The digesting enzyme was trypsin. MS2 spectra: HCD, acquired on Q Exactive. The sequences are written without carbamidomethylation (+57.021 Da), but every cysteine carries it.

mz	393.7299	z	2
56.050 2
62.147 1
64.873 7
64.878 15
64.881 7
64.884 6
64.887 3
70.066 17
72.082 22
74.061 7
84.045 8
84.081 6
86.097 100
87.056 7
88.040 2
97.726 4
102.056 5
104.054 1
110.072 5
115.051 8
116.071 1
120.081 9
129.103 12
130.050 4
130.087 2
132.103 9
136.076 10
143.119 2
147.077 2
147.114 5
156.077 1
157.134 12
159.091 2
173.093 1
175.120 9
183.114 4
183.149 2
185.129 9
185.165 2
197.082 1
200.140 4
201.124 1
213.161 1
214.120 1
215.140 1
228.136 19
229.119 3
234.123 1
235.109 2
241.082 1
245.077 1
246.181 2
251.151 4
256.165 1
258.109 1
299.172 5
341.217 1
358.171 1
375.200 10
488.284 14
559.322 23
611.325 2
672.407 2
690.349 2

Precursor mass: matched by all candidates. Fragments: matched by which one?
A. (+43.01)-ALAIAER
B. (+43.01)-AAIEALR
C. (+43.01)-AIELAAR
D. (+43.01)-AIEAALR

A: (+43.01)-ALAIAER.

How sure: 0.85
Fragment ions: 175.12 is y1 | 375.20 is y3 | 488.28 is y4 | 559.32 is y5 | 672.41 is y6 | 115.05 is b1 | 228.14 is b2 | 299.17 is b3 | 358.17 is y3-NH3 | 87.06 is a1 | 200.14 is a2 | 157.13 is int LA-CO | 185.13 is int LA | 256.17 is int AIA | 84.05 is imm E-H2O | 86.10 is imm L/I | 102.06 is imm E